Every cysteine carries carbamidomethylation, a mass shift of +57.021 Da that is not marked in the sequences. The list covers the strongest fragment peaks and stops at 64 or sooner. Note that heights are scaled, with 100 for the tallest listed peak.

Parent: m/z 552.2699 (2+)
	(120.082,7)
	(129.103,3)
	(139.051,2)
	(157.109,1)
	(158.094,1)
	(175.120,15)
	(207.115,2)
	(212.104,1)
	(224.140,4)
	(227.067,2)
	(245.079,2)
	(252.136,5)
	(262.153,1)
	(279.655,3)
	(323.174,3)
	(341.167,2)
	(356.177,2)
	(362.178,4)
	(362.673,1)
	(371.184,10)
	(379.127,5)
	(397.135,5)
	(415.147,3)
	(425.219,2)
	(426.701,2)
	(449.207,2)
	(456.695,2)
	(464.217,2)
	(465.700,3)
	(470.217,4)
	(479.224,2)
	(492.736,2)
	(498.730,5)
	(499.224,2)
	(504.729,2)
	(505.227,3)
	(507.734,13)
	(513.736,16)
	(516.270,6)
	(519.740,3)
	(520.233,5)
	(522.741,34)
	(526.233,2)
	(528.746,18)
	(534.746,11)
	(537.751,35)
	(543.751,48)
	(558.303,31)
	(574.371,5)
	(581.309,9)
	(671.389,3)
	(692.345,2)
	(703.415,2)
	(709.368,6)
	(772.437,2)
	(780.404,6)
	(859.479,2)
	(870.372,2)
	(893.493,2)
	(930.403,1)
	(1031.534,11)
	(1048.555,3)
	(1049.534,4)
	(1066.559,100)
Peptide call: EDSTIPQASR (prob. 0.99)
Formula: C44H74N14O19 | Calculated mass: 1102.5255 Da | Source protein: B-cell lymphoma 6 protein (BCL6, P41182) | Protein positions: 436-445 | Organism: Homo sapiens | Neutral mass: 1102.525 Da | Order not fixed by the main ion series: E1-D2, P6-A8
What each peak is: 157.109 [y_1-H2O+]; 158.094 [y_1-NH3+]; 175.120 [y_1+]; 227.067 [b_2-H2O+]; 245.079 [b_2+]; 262.153 [y_2+]; 279.655 [y_5++]; 415.147 [b_4-H2O+]; 558.303 [y_5+]; 671.389 [y_6+]; 772.437 [y_7+]

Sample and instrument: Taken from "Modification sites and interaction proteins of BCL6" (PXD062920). The specimen is from Homo sapiens. The sample: material: BCL6 immunocomplex gel band; extract: BCL6 immunoprecipitation, in-gel trypsin digest; treatment: bait: BCL6. Enzyme used for proteolysis: trypsin. The fragmentation method was HCD, and the measurements were made on Orbitrap Fusion Lumos.